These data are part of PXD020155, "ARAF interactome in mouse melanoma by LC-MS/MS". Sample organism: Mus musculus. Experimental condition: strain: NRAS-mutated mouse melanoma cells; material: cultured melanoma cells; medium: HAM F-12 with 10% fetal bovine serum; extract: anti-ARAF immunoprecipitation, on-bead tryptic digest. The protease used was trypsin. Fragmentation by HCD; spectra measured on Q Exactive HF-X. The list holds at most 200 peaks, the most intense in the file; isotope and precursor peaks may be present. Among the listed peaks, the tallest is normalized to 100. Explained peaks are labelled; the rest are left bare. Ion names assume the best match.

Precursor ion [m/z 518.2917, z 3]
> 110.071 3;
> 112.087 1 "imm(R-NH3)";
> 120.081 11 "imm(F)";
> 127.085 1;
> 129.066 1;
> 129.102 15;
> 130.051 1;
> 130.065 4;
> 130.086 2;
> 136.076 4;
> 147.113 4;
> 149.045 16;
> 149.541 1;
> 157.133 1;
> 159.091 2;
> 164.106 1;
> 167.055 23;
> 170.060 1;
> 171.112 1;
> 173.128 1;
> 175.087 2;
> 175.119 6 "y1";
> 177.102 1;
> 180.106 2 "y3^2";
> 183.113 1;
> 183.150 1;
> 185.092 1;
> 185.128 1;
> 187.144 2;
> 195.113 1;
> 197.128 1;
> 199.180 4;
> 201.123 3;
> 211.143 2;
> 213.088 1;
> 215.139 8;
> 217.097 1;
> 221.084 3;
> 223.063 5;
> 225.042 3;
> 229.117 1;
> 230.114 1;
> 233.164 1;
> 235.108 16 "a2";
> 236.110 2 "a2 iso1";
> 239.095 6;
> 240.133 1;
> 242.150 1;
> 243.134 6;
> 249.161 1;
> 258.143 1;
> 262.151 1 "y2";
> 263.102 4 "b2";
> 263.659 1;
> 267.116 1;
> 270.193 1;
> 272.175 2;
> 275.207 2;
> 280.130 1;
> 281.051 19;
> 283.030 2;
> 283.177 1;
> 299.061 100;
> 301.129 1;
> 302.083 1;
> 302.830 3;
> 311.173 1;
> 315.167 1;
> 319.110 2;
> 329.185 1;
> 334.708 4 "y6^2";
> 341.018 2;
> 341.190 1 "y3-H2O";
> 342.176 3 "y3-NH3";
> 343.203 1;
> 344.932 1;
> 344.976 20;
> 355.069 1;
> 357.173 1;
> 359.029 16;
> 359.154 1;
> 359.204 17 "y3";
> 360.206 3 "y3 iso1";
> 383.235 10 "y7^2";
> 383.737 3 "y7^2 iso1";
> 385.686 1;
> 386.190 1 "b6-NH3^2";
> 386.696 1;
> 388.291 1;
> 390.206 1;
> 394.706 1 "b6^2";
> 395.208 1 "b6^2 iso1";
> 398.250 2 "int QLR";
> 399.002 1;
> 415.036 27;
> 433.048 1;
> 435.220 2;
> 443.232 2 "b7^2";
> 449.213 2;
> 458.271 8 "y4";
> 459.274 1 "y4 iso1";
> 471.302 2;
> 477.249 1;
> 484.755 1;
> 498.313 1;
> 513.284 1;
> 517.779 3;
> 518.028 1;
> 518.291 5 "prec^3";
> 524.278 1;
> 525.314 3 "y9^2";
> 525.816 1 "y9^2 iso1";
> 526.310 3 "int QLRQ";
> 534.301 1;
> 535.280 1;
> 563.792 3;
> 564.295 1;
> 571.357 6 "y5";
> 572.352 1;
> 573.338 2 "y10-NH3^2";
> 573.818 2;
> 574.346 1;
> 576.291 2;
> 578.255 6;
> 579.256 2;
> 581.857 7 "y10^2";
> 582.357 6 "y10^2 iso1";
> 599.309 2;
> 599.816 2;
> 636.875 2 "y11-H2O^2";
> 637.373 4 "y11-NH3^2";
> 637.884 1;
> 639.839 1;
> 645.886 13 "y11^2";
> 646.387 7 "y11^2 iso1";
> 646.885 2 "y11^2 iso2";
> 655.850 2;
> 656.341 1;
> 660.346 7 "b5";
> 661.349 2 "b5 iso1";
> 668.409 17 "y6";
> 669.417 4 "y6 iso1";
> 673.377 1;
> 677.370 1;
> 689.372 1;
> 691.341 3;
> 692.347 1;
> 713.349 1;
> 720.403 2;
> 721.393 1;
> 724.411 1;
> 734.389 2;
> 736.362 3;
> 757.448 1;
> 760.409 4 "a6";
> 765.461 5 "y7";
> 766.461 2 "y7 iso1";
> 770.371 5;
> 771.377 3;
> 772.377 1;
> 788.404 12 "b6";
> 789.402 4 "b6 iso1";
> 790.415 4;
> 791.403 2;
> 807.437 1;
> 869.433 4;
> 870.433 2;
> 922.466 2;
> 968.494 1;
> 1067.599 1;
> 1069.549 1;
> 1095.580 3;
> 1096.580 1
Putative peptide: DFQLRQPPLVPSR
Confidence: 0.99
Lower-ranked matches: n/a
Chemical formula: C70H113N21O19 | Error: +0.7 ppm | Bond coverage: 11 of 12 | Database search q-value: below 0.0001 | Protein match: Disabled homolog 2 (Dab2, P98078) | Position in protein: 655-667 | Protein's organism: Mus musculus | Neutral mass: 1551.853 Da
Likely also present: LEIAGTVVGHWAGSR/3 at m/z 518.28, with 243.134 = b2; 390.206 = y4; 576.291 = y5; 713.349 = y6; 770.371 = y7; 869.433 = y8; 1069.549 = y10